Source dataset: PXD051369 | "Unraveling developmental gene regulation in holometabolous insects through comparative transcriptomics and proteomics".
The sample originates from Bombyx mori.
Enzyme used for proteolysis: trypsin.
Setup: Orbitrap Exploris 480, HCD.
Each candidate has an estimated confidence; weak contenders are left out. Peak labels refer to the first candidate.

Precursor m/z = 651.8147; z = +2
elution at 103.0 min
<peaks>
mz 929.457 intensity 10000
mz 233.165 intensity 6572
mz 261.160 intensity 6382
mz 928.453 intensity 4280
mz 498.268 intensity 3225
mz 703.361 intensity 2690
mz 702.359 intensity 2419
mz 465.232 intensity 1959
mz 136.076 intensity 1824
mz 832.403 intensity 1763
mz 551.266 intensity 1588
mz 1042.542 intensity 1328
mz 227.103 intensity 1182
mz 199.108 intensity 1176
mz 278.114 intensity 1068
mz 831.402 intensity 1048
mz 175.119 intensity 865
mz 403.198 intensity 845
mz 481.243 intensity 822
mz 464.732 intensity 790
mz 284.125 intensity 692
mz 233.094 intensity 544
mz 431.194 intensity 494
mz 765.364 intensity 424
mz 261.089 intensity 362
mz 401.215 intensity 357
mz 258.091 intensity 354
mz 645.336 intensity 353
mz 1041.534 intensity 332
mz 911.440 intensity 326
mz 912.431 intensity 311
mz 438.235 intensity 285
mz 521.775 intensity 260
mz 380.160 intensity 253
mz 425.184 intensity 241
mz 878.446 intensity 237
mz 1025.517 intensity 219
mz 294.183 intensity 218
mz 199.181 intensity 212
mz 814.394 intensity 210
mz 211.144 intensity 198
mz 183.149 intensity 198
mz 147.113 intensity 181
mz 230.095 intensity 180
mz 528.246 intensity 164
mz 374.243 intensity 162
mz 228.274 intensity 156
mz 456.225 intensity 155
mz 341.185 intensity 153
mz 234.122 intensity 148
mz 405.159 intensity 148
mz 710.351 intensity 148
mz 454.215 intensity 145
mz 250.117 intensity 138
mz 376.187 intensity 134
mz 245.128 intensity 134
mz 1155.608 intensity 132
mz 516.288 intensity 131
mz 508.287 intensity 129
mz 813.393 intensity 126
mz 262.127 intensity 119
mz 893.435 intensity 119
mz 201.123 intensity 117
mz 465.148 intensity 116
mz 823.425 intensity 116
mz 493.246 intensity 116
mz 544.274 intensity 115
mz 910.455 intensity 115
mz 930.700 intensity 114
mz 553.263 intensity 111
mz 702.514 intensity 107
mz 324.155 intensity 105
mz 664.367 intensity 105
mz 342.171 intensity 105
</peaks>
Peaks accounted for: 147.113: y1; 294.183: y2; 454.215: y3; 551.266: y4; 765.364: y6; 878.446: y7; 1025.517: y8; 278.114: b2; 425.184: b3; 261.089: b2-17; 831.402: b7-18; 250.117: a2; 136.076: imm. Y
Proposed sequence: YNFLDVPC(+57.02)FK (high, 90%)
Chemical formula: C62H87N13O16S | Theoretical neutral mass: 1301.6114 Da | Precursor error: +2.6 ppm | Share of listed intensity explained: 12% | Neutral mass: 1301.615 Da | Residues whose order the peaks leave open: Y1-N2, D5-V6